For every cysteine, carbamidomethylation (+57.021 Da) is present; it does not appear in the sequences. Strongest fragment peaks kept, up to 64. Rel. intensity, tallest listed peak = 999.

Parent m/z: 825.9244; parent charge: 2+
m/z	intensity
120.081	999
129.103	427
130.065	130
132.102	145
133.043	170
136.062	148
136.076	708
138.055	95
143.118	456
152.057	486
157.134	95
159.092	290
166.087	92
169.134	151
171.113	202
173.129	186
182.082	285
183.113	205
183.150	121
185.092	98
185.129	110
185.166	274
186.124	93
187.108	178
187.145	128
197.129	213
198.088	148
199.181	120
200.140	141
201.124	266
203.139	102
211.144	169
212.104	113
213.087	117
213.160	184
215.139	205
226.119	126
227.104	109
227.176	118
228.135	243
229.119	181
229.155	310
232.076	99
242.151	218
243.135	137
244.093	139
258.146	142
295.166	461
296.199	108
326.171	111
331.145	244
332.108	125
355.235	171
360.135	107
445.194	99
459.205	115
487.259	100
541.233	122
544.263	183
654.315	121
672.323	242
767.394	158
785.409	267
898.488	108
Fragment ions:
182.082  y1 +Y
295.166  y2 +L
201.124  b2 +LS
445.194  b4 +ED
544.263  b5 +V
672.323  b7 +GA
785.409  b8 +L
898.488  b9 +I
183.113  b2-H2O
654.315  b7-H2O
767.394  b8-H2O
173.129  a2
228.135  internal VGA
242.151  internal GAL
331.145  internal CAV
332.108  internal SED
355.235  internal LIQ
360.135  internal QCA
459.205  internal QCAV
133.043  immonium C(cam)
136.076  immonium Y
Proposed peptide: LSEDVGALIQCAVLY - 99%
Modified residues: only the fixed ones
Chemical formula: C73H119N17O24S
Monoisotopic mass: 1649.8335 Da
Mass error: +0.5 ppm
Share of listed intensity explained: 37%
Bond coverage: 8 of 14
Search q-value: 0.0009
Protein match: SEC24 homolog D, COPII coat complex component (Sec24d, Q6NXL1)
Observed mass: 1649.834 Da

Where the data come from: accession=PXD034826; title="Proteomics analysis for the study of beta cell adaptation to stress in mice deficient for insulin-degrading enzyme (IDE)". Source species: Mus musculus. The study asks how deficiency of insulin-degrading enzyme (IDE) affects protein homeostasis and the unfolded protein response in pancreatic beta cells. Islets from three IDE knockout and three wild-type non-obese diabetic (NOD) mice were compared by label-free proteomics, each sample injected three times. Recorded for this sample: strain: NOD; material: pancreatic islets. Cleaved with trypsin. The instrument used was timsTOF. Note that fragments of known charge are reported as if singly charged.